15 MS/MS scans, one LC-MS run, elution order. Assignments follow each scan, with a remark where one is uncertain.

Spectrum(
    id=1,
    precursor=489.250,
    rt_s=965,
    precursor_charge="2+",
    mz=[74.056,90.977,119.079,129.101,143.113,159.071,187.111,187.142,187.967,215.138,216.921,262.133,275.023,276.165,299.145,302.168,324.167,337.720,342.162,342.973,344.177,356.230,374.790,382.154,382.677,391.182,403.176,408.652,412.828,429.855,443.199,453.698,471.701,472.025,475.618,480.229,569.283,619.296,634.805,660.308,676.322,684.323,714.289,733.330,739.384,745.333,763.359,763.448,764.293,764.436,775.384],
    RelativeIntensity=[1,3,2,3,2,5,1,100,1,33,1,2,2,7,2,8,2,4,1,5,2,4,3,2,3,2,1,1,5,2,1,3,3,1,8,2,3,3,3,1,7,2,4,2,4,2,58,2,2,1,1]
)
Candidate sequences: {"TISGEVDTR": 0.90}
Chemical formula: C39H68N12O17
Cleavages seen: 4 of 8
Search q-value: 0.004
Protein match: Mitochondrial outer membrane protein porin of 36 kDa (L484_021090, W9R9M3)
Labelled peaks:
187.14  a2+
215.14  b2+
276.17  y2+
302.17  b3+
569.28  b6-H2O+
619.30  y5+
676.32  y6+
684.32  b7-H2O+
745.33  y7-H2O+
763.36  y7+

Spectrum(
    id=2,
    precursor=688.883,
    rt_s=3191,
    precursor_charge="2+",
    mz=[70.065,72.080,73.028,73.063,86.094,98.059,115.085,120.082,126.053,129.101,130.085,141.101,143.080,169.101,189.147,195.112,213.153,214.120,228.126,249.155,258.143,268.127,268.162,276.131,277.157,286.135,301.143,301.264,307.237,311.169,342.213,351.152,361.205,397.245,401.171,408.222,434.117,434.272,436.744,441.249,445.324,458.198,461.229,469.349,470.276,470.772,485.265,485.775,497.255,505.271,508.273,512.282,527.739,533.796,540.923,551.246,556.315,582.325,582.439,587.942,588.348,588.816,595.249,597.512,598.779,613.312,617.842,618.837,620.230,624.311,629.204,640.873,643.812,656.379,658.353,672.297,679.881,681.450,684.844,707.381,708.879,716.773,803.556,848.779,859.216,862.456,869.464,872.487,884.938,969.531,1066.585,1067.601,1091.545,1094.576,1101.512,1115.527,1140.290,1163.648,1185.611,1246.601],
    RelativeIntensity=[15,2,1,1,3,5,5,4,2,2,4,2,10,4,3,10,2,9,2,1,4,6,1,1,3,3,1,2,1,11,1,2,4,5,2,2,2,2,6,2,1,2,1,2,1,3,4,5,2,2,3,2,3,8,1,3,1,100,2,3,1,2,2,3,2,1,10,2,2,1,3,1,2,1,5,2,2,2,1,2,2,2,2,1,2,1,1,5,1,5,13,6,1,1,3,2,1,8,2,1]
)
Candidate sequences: {"AAAPPPPPAVFVDK": 0.99}
Chemical formula: C66H101N15O17
Cleavages seen: 7 of 13
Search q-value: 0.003
Protein match: Succinyl-CoA ligase [ADP-forming] subunit alpha-1 (L484_007391, W9QCM0)
Labelled peaks:
70.07  imm(P)
72.08  imm(V)
115.09  a2+
120.08  imm(F)
129.10  y1-H2O+
130.09  y1-NH3+
143.08  b2+
195.11  int PP
214.12  b3+
268.16  int PAV
311.17  b4+
361.21  y3+
408.22  b5+
436.74  y8++
485.27  y9++
505.27  b6+
508.27  y4+
512.28  int PPAVF
533.80  y10++
582.33  y11++
617.84  y12++
679.88  precursor-H2O++
872.49  y8+
969.53  y9+
1066.59  y10+
1163.65  y11+

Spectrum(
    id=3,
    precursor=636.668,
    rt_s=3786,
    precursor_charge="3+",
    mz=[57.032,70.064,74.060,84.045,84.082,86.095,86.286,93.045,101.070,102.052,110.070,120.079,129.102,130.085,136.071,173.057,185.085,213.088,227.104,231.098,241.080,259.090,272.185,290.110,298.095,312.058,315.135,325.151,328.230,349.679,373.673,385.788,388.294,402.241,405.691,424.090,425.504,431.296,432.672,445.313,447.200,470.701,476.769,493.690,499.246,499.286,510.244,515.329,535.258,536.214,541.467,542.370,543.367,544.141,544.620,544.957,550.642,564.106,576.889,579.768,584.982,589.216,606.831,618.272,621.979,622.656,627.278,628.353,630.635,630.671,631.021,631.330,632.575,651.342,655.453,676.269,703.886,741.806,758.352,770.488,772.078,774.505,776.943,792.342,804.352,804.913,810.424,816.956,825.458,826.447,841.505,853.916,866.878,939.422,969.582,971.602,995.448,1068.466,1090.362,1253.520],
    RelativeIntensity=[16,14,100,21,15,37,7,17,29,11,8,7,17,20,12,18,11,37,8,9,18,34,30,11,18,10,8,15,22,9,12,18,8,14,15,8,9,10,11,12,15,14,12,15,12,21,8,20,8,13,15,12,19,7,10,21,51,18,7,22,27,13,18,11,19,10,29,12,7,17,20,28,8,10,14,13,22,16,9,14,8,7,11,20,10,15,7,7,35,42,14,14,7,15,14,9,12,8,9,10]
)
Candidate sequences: {"(fo)-ETPEAHVFQADLPGLKK": 0.80, "ET(fo)PEAHVFQADLPGLKK": 0.10}
Labelled peaks for the leading candidate:
70.06  imm(P)
74.06  y1++
84.05  imm(E-H2O)
84.08  imm(K-NH3)
86.10  imm(L/I)
101.07  imm(Q)
110.07  imm(H)
120.08  imm(F)
129.10  y1-H2O+
130.09  y1-NH3+
231.10  a2+
241.08  b2-H2O+
259.09  b2+
328.23  y6++
388.29  y3+
445.31  y4+
476.77  y9-NH3++
542.37  y5+
550.64  y15+++
618.27  b11-H2O++
627.28  b11++
630.67  precursor-H2O+++
655.45  y6+
703.89  y13-NH3++
770.49  y7+
792.34  b7+
816.96  y15-NH3++
825.46  y15++
841.51  y8+
939.42  b8+
969.58  y9+

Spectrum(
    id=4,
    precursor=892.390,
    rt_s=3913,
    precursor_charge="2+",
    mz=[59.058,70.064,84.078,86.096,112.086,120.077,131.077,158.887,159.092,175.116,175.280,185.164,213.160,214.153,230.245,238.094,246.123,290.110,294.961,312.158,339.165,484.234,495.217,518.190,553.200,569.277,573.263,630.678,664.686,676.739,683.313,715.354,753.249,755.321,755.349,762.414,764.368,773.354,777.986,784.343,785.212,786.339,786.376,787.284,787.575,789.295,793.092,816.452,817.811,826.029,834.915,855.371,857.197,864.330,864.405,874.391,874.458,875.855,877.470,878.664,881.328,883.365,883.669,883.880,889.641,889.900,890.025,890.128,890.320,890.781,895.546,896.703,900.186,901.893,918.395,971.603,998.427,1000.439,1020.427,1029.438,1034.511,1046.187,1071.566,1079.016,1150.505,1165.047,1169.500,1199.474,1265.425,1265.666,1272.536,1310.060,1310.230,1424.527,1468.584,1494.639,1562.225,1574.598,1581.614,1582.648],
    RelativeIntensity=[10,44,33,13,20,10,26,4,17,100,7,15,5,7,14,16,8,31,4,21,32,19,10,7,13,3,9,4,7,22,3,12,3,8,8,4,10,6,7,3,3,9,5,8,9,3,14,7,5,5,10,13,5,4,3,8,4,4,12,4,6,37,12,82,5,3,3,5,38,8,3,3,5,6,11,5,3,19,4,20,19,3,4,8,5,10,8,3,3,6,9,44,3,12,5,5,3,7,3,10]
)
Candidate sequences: no peptide assigned

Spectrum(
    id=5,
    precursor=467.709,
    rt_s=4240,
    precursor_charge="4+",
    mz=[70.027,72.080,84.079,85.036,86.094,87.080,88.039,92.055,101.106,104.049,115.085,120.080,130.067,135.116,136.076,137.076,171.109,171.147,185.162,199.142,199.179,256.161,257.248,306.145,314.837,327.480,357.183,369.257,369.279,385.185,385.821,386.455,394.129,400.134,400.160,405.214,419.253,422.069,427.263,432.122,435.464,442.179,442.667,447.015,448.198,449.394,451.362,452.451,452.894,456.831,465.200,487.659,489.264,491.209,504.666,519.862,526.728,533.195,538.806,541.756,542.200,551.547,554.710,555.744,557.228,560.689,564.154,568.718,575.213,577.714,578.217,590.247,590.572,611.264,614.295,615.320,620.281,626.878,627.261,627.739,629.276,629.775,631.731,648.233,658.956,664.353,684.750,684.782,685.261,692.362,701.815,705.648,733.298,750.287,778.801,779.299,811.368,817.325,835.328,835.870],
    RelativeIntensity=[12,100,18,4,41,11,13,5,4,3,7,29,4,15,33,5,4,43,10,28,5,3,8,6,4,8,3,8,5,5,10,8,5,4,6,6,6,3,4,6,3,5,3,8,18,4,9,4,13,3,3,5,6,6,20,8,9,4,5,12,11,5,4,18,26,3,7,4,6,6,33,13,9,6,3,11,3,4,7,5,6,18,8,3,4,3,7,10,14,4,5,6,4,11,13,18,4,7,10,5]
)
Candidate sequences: {"VVIGMDVAASEFYGEDK with a calcium ion in place of two protons (+37.947 Da) (unlocalised)": 0.90}
Protein match: phosphopyruvate hydratase (L484_003561, W9RDF9)
Labelled peaks:
72.08  imm(V)
86.09  imm(L/I)
88.04  imm(D)
101.11  imm(K)
120.08  imm(F)
136.08  imm(Y)
171.15  a2+
199.14  b2+
369.26  b4+
448.20  y4+
533.20  y9-H2O++
542.20  y9++
568.72  y10-H2O++
577.71  y10++
611.26  y5+
615.32  b6+
627.26  y11++
750.29  y13++
778.80  y14++
779.30  y14++ isotope
835.33  y15++

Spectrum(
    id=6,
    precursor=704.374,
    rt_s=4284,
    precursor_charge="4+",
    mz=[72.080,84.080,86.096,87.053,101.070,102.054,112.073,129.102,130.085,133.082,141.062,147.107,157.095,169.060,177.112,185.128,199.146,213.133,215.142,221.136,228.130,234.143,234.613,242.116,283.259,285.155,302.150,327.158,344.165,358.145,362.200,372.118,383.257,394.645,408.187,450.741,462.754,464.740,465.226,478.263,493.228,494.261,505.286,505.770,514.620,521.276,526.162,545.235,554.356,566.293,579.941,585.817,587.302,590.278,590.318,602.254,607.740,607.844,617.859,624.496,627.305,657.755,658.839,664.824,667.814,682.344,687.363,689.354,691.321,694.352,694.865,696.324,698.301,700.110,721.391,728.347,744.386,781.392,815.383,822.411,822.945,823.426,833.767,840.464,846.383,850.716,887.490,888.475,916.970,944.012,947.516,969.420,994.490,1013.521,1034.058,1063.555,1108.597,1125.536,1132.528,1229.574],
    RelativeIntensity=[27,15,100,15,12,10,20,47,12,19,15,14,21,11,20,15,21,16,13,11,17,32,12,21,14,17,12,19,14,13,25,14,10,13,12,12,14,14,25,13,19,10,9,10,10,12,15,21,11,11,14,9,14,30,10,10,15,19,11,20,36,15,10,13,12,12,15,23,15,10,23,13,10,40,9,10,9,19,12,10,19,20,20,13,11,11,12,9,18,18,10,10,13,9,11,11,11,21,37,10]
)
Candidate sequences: no reliable match

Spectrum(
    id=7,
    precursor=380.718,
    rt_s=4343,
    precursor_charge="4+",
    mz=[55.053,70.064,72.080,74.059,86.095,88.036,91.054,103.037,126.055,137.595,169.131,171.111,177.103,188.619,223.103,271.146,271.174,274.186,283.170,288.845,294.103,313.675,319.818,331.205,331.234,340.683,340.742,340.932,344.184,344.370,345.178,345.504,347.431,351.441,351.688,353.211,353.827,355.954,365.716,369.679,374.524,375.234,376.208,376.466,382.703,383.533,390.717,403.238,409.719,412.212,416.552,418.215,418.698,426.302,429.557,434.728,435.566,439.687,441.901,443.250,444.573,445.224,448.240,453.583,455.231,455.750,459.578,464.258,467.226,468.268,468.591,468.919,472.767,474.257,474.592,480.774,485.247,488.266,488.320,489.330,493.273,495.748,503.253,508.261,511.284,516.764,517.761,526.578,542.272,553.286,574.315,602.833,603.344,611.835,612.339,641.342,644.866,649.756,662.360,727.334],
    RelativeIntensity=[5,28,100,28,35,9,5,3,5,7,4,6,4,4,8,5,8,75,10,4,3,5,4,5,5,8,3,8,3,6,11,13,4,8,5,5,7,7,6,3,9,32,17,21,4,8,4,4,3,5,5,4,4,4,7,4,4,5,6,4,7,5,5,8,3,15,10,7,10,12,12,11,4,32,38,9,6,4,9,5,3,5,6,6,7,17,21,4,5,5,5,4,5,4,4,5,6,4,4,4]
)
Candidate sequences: {"VPTVNVSVVDLTVR with a sodium ion in place of a proton (+21.982 Da); the site is not settled": 0.90}
Protein match: glyceraldehyde-3-phosphate dehydrogenase (phosphorylating) (g3pdh, A0A1S6PVK8)
Labelled peaks:
70.06  imm(P)
72.08  imm(V)
74.06  imm(T)
86.10  imm(L/I)
137.60  y2++
169.13  a2+
274.19  y2+
375.23  y3+
376.21  precursor-H2O++++
376.47  precursor-NH3++++
455.75  y8++
488.32  y4+
493.27  b5-H2O+
511.28  b5+
602.83  y11-H2O++
611.84  y11++
612.34  y11++ isotope
662.36  y12++

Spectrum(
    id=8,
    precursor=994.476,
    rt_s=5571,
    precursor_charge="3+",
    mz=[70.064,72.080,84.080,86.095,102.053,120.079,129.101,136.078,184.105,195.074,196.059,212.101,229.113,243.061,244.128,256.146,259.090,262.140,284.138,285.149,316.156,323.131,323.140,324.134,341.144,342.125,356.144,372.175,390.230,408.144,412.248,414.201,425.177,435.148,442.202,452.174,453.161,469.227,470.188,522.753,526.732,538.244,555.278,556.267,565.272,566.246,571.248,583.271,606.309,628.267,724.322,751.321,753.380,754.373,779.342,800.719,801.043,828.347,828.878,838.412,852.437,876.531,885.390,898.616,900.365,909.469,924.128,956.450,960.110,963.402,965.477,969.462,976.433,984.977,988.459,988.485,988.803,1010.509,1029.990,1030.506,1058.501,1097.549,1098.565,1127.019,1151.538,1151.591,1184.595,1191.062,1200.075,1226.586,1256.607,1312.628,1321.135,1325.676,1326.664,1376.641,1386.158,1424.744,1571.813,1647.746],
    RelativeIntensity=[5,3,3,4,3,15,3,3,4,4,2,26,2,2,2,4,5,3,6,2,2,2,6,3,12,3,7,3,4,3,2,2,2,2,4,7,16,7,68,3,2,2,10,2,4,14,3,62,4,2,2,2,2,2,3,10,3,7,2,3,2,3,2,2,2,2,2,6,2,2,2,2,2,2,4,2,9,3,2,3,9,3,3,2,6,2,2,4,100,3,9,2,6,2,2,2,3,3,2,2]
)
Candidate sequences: none found

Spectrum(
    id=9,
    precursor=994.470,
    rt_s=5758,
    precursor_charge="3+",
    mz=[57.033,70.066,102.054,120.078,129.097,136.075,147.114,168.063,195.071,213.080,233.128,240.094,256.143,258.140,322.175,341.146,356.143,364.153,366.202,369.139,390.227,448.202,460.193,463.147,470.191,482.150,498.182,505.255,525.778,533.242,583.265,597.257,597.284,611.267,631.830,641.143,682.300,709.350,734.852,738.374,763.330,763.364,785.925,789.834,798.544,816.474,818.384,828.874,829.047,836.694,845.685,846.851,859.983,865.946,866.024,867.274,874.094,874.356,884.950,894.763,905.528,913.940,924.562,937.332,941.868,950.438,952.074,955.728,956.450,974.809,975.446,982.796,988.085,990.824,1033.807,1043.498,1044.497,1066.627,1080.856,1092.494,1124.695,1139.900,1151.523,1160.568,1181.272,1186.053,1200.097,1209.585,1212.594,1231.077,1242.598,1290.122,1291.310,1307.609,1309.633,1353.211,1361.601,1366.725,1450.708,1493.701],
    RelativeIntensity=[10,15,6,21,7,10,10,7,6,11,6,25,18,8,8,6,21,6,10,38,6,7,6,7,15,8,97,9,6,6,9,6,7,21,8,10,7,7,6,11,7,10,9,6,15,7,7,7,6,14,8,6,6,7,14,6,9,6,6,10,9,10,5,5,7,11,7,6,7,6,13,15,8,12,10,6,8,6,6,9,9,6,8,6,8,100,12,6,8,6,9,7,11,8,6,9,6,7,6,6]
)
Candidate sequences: {"(fo)-NPEEIPWGESGADFVVESTGVFTDKDK": 0.40, "other": 0.60}
Labelled peaks:
70.07  imm(P)
102.05  imm(E)
120.08  imm(F)
147.11  y1+
240.09  b2+
341.15  a3+
356.14  int PEE
369.14  b3+
390.23  y3+
498.18  b4+
505.26  y4+
611.27  b5+
1044.50  y20++
1186.05  y22++
1209.59  y11-NH3+
1242.60  y23++

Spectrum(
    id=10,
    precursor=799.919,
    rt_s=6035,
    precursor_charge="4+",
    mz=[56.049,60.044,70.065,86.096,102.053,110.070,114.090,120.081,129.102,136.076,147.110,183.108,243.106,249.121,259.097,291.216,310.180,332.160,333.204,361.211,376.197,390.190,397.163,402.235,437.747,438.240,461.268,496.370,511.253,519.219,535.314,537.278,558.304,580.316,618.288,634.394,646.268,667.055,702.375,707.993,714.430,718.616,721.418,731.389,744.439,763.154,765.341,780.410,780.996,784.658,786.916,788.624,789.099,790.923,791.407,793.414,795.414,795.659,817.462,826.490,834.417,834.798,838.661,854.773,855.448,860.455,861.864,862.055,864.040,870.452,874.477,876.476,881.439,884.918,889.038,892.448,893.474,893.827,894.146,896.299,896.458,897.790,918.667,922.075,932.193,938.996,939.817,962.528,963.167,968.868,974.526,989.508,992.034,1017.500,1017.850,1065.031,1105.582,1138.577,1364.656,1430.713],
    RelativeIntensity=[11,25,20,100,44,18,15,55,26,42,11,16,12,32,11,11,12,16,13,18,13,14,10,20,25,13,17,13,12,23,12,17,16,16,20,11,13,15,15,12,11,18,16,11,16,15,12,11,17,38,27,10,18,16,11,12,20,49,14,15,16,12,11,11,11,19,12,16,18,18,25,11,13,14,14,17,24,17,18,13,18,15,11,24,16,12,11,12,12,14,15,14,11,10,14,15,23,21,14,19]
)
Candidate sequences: not identified

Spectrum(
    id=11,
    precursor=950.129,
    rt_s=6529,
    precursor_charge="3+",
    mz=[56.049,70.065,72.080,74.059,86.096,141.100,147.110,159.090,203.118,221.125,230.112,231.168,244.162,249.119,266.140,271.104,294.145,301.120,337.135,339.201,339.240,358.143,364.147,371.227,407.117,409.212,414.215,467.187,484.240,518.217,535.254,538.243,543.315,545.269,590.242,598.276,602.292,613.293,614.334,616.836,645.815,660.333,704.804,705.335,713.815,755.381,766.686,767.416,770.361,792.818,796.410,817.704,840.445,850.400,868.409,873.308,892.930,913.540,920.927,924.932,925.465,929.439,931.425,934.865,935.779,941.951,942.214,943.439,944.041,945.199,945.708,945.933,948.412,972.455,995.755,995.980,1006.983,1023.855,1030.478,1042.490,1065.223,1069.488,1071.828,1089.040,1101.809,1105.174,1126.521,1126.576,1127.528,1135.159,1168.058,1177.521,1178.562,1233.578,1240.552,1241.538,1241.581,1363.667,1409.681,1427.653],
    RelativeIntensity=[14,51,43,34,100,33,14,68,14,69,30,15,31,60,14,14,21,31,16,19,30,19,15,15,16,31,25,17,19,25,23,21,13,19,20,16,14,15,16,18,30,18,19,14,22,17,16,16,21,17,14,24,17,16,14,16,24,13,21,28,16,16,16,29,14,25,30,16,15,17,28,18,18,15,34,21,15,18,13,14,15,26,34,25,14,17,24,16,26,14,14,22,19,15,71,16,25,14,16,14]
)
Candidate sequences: {"TFSEALDTTKTIIWN(deam)GPMGVFEFDK": 0.60, "other": 0.40}
Labelled peaks:
70.07  imm(P)
72.08  imm(V)
74.06  y1++
86.10  imm(L/I)
147.11  y1+
159.09  imm(W)
221.13  a2+
249.12  b2+
364.15  int FSE
409.21  y3+
518.22  b5-H2O+
535.25  y9++
538.24  y4+
941.95  y16++
948.41  b9-H2O+
972.46  y8+
995.98  b18-NH3++
1069.49  y9+
1126.52  y10+
1127.53  y10+ isotope
1178.56  b11-NH3+
1241.54  y11+
1427.65  y12+

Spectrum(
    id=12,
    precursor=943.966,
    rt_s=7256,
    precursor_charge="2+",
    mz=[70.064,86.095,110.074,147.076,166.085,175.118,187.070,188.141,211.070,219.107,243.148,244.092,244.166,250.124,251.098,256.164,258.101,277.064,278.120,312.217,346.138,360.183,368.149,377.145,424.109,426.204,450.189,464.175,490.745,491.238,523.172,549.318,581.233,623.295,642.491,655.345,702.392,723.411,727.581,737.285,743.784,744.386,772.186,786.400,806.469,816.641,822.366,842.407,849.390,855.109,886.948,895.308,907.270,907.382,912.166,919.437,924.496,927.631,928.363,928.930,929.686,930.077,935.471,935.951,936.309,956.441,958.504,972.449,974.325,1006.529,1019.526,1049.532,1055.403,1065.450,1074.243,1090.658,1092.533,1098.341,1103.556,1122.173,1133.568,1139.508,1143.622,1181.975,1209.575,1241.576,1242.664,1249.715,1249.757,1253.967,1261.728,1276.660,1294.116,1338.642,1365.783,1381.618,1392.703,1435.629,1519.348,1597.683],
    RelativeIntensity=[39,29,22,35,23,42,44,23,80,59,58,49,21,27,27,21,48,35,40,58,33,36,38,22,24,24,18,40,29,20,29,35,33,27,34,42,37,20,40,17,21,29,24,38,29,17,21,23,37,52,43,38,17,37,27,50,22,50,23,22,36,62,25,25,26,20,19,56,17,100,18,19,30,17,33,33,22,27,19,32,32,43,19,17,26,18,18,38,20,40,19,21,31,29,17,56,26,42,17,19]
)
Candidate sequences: unknown

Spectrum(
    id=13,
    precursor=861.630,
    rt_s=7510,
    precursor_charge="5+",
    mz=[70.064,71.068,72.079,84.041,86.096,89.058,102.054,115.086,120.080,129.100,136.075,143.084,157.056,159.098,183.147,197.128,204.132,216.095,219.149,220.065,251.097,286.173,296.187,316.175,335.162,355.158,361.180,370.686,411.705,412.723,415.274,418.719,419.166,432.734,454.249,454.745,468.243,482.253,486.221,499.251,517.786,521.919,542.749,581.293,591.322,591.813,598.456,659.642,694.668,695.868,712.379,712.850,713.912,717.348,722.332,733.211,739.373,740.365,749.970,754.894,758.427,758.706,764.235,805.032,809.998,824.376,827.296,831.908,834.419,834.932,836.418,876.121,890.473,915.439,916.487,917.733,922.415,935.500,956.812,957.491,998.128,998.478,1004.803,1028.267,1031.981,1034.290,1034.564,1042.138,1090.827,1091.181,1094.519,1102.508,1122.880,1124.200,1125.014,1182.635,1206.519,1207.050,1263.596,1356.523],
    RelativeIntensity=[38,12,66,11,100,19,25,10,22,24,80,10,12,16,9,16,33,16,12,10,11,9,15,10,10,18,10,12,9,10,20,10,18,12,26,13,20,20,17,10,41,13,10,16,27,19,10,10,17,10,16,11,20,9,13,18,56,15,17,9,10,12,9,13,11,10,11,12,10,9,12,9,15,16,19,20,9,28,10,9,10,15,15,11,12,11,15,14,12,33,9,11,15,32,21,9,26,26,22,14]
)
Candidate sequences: {"AAIRDPDPVVFLENELLYGESFPVSAEALDSSFC(cam)LPIGK, carrying a calcium ion in place of two protons (+37.947 Da) at an undetermined site": 0.40, "other": 0.60}
Labelled peaks:
70.06  imm(P)
72.08  imm(V)
86.10  imm(L/I)
102.05  imm(E)
115.09  a2+
120.08  imm(F)
136.08  imm(Y)
143.08  b2+
204.13  y2+
361.18  b7-H2O++
418.72  b8++
468.24  b9++
486.22  int LENE
517.79  b10++
591.32  b11++
712.38  b13++
739.37  b7+
836.42  b8+
890.47  b16++
935.50  b9+
1031.98  y19++
1034.56  b10+
1125.01  y21++

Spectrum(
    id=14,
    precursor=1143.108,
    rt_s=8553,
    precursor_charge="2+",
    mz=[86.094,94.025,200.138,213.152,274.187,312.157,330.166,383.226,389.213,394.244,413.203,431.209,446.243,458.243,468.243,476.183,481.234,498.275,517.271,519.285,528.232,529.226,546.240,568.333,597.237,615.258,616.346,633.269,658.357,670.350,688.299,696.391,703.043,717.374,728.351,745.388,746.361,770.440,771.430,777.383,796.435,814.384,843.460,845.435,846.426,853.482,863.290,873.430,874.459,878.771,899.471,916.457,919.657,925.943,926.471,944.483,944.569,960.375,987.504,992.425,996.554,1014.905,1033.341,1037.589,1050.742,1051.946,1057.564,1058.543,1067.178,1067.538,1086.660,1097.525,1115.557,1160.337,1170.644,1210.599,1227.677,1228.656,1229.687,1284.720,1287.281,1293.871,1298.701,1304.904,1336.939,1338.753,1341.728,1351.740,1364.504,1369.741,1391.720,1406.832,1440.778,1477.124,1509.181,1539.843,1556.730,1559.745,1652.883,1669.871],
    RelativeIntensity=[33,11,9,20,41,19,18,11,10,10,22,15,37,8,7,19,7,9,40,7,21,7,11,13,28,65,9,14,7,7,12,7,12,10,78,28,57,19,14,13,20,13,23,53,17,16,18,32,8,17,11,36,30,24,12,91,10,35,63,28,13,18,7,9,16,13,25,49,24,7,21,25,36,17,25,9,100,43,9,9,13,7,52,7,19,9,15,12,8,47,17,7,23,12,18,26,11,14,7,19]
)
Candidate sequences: {"(fo)-STLTDSLVAAAGIIAQEVAGDVR": 0.85, "other": 0.15}
Chemical formula: C97H165N27O36
Cleavages seen: 19 of 22
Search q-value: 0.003
Labelled peaks:
86.09  imm(L/I)
274.19  y2+
312.16  b3-H2O+
330.17  b3+
389.21  y3+
413.20  b4-H2O+
431.21  b4+
446.24  y4+
517.27  y5+
528.23  b5-H2O+
546.24  b5+
615.26  b6-H2O+
616.35  y6+
633.27  b6+
728.35  b7-H2O+
745.39  y7+
746.36  b7+
770.44  y16++
845.44  b8+
873.43  y8+
916.46  b9+
926.47  y9-H2O+
944.48  y9+
987.50  b10+
1057.56  y10+
1058.54  b11+
1115.56  b12+
1170.64  y11+
1227.68  y12+
1228.66  b13+
1298.70  y13+
1341.73  b14+
1351.74  y14-H2O+
1369.74  y14+
1440.78  y15+
1539.84  y16+
1669.87  b17+

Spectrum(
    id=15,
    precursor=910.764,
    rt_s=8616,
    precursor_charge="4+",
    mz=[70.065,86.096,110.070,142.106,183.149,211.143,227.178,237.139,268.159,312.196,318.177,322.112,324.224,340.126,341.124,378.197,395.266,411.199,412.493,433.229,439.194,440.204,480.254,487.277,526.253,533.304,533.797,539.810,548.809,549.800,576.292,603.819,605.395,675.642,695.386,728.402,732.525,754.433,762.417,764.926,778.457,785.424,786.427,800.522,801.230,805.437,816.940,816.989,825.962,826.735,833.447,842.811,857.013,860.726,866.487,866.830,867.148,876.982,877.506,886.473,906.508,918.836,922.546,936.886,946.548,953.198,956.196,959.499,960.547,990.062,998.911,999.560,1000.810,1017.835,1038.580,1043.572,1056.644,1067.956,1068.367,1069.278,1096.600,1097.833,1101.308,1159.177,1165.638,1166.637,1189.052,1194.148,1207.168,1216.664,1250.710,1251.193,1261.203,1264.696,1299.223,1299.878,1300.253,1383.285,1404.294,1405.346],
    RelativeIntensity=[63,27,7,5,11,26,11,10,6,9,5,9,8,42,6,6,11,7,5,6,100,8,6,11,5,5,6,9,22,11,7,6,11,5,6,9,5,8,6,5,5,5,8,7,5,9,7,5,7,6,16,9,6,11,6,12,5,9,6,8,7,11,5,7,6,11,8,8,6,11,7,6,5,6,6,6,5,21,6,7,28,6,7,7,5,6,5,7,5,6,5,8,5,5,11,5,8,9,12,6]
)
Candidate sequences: not identified

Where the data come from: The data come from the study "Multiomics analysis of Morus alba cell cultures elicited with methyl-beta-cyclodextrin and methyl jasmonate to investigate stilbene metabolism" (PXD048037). Source organism: Morus alba. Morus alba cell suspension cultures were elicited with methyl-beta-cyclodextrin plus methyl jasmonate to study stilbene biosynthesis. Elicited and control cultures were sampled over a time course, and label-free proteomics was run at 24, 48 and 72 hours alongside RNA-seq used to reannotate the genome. The sample: material: suspension culture cells; extract: total protein, phenol extraction, tryptic digest; time: 24 h. Digest: trypsin. Instrument: 6550 iFunnel Q-TOF LC/MS; fragmentation: CID.